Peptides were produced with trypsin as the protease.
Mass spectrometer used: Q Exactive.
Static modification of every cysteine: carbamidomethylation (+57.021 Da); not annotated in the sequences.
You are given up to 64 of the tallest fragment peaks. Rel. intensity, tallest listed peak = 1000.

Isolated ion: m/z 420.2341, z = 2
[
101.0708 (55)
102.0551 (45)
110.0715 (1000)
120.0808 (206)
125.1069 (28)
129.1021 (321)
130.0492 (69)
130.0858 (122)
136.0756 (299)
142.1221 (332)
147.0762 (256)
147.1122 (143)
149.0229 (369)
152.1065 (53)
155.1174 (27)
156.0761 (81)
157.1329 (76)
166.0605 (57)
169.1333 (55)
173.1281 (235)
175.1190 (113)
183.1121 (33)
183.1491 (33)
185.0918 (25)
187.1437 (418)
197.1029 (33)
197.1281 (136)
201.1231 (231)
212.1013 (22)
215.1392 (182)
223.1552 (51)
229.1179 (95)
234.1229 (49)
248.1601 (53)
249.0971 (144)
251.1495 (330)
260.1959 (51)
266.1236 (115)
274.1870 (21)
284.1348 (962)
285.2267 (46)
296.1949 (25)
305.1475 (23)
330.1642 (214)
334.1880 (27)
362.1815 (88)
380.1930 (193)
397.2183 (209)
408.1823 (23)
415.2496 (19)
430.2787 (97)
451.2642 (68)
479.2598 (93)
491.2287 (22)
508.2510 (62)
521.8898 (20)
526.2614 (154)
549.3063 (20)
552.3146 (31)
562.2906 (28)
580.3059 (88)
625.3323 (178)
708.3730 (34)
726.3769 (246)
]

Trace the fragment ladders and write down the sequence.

A precursor at m/z 420.2341 with charge 2+ means a neutral mass of 838.454 Da.

In the y series, reading runs from the C-terminus and begins at water plus a proton (19.018):
y1 147.0762: +128.0584 = Q
y2 284.1348: +137.0586 = H
y3 397.2183: +113.0835 = L/I
y4 526.2614: +129.0431 = E
y5 625.3323: +99.0709 = V
y6 726.3769: +101.0446 = T
From the final y ion to the whole peptide (MH+): 113.08 = L/I

So the match is ITVEIHQ, and its mass works out to 838.455 Da. The mass differences alone cannot distinguish L from I.

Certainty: confident
Fragment matches:
m/z 147.0762: y1
m/z 284.1348: y2
m/z 397.2183: y3
m/z 526.2614: y4
m/z 625.3323: y5
m/z 726.3769: y6
m/z 215.1392: b2
m/z 130.0492: y1-NH3
m/z 266.1236: y2-H2O
m/z 380.1930: y3-NH3
m/z 508.2510: y4-H2O
m/z 708.3730: y6-H2O
m/z 197.1281: b2-H2O
m/z 296.1949: b3-H2O
m/z 187.1437: a2
m/z 173.1281: TV-CO internal
m/z 183.1121: TV-H2O internal
m/z 201.1231: TV internal
m/z 223.1552: IH-CO internal
m/z 229.1179: VE internal
m/z 251.1495: IH internal
m/z 330.1642: TVE internal
m/z 479.2598: VEIH internal
m/z 101.0708: Q immonium
m/z 102.0551: E immonium
m/z 110.0715: H immonium